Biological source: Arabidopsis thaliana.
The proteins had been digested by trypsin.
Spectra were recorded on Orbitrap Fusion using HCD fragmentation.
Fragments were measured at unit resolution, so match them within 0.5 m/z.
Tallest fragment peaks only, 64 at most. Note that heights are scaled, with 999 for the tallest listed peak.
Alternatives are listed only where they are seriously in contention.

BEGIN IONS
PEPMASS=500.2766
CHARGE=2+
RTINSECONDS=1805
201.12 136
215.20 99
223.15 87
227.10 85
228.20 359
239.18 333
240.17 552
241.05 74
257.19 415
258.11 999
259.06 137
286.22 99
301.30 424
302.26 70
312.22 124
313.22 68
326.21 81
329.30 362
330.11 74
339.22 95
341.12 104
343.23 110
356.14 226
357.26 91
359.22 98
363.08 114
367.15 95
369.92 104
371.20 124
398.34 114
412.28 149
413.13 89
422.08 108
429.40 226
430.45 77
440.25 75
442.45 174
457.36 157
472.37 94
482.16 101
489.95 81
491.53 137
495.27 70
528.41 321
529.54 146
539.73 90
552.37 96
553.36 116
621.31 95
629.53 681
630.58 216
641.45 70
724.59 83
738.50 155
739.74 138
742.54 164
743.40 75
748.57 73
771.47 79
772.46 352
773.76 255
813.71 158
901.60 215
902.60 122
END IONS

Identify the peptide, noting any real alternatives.
GEALTVQKPG - secure, 99%

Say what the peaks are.
258.11 b3
629.53 y6
240.17 b3-18
301.30 y3
528.41 y5
429.40 y4
630.58 y6 M+1
742.54 y7
813.71 y8
412.28 y4-17
529.54 y5 M+1
491.53 parent-18(2+)
371.20 b4
553.36 b6-18
343.23 a4
472.37 b5
724.59 y7-18
430.45 y4 M+1
743.40 y7 M+1

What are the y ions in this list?
y3, y4, y5, y6, y7 and y8.

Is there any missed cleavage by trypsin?
There are none.